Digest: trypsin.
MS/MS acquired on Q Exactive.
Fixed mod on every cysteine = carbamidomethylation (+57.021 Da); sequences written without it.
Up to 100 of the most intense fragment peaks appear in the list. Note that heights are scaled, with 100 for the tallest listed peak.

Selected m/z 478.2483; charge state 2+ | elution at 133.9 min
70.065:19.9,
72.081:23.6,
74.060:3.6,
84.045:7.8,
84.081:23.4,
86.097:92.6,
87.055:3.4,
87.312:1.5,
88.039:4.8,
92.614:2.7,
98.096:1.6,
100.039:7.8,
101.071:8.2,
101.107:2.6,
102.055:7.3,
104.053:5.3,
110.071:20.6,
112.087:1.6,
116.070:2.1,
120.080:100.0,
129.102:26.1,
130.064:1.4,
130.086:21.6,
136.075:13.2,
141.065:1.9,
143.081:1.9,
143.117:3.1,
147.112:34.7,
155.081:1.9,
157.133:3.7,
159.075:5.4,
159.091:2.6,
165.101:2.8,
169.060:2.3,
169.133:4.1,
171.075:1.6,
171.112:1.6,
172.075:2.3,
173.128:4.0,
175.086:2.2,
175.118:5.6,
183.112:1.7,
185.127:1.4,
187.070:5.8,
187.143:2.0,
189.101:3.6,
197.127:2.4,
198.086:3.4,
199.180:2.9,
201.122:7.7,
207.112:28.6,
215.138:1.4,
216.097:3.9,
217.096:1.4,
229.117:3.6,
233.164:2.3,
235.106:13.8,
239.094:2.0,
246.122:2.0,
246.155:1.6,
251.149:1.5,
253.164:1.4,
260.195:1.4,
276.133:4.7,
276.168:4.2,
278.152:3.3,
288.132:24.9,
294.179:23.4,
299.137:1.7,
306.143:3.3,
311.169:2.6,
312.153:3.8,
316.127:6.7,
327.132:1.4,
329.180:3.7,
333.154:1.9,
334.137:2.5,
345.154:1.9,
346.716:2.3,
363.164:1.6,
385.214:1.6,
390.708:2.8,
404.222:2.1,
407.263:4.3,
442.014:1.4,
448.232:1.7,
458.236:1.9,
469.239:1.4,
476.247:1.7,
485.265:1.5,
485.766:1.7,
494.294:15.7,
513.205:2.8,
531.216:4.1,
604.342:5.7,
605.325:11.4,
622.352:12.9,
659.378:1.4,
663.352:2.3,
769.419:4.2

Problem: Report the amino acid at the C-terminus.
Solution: That is lysine (K).

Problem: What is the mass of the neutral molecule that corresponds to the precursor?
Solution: 954.482 Da, where the mass equals 2 times (m/z − 1.00728).

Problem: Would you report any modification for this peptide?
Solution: Yes. On the peptide: acetylation on the N-terminus.

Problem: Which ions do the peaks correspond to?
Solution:
- 84.045: imm(Q-NH3)
- 84.081: imm(K-NH3)
- 86.097: imm(L/I)
- 100.039: b_1
- 101.071: imm(Q)
- 101.107: imm(K)
- 120.080: imm(F)
- 129.102: y_1-H2O
- 130.086: y_1-NH3
- 147.112: y_1
- 159.075: a_2
- 169.060: b_2-H2O
- 173.128: internal SL-CO
- 183.112: internal SL-H2O
- 187.070: b_2
- 198.086: internal QS-H2O
- 201.122: internal SL
- 207.112: internal SF-CO
- 216.097: internal QS
- 217.096: internal SF-H2O
- 235.106: internal SF
- 276.133: internal FQ
- 276.168: y_2-H2O
- 294.179: y_2
- 306.143: a_3
- 311.169: internal QSL-H2O
- 316.127: b_3-H2O
- 329.180: internal QSL
- 334.137: b_3
- 345.154: internal SFQ-H2O
- 363.164: internal SFQ
- 385.214: y_6++
- 407.263: y_3
- 469.239: precursor-H2O++
- 476.247: internal FQSL
- 494.294: y_4
- 531.216: b_5-H2O
- 604.342: y_5-H2O
- 605.325: y_5-NH3
- 622.352: y_5
- 769.419: y_6

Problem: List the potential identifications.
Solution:
#1 (+42.01)-GSFQSLFK (very high)

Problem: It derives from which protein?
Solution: ADP-ribosylation factor (arf2a, A0A671Y214), residues 2 to 9.

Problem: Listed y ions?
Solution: y1, y2, y3, y4, y5 and y6.

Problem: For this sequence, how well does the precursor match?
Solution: Referenced to the computed m/z of 478.2478, the error is +1.0 ppm.

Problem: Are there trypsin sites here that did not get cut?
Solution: No missed cleavages.